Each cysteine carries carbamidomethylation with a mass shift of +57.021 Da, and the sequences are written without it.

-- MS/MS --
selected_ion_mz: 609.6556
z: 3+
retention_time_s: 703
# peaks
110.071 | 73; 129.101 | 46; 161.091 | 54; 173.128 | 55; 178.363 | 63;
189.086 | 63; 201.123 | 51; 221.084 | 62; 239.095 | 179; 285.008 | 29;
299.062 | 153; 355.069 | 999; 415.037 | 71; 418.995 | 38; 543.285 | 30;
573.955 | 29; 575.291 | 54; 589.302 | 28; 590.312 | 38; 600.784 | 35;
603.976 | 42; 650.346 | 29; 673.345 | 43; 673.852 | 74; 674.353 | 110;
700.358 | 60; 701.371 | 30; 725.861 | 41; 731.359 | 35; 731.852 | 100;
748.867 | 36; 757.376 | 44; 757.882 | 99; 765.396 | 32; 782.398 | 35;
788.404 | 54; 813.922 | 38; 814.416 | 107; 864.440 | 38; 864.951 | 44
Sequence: VTLNTVGHHHRPPPHQ, fairly high
Modifications: none
Mass error: +0.1 ppm
Intensity explained: 15%
Bond coverage: 5 of 15
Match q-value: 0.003
Protein: Cadherin-1 (CDH1, P12830)
Residues: 114-129
Protein's organism: Homo sapiens
Cleavage: one end was not made by the enzyme
Order not shown by the fragments: T5-R11, P12-Q16
Identified fragments: 110.071 imm H, 173.128 a2, 201.123 b2, 575.291 y5, 603.976 precursor-NH3+++, 700.358 y12++, 748.867 y13-NH3++, 757.376 y13++, 813.922 y14++, 864.440 y15++

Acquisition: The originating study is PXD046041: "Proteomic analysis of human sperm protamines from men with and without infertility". The biological material was derived from Homo sapiens. Experimental condition: material: sperm; extract: acid-extracted protamines, gel bands of protamine 1 and 2. Digestion enzyme: trypsin. What were the spectra measured on? Orbitrap Fusion Lumos.